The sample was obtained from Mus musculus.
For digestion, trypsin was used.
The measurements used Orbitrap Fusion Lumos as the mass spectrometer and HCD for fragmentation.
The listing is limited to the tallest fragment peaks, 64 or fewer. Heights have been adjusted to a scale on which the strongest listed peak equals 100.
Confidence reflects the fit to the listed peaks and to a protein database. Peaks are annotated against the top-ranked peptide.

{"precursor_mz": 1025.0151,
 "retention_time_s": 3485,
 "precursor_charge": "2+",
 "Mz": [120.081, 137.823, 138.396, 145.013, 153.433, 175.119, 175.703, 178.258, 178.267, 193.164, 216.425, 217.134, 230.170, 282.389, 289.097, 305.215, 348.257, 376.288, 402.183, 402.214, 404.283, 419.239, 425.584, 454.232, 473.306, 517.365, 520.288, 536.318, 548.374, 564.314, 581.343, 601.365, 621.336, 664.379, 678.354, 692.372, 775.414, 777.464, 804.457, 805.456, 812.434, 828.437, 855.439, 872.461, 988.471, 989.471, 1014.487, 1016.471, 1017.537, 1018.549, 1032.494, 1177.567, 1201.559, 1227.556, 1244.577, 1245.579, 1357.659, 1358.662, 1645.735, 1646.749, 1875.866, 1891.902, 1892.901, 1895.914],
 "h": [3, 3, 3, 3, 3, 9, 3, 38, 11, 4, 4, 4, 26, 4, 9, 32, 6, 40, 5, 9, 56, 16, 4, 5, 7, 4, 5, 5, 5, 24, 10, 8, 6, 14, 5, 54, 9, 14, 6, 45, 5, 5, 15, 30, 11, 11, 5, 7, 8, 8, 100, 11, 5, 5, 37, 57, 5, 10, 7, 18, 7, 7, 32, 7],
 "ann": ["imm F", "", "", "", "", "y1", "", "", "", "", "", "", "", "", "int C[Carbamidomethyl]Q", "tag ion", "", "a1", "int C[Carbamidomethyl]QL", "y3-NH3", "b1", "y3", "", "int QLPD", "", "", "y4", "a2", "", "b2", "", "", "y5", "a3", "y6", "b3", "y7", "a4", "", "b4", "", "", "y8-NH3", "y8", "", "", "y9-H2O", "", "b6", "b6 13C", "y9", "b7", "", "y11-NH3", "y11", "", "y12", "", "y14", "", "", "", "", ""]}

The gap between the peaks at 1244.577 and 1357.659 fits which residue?
gap=113.082; residue=leucine or isoleucine (L/I); residue mass=113.084

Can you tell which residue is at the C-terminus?
R, that is, arginine.

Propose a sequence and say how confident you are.
* [TMTpro]-VC[Carbamidomethyl]QLPDC[Carbamidomethyl]PPGTTPFR: firm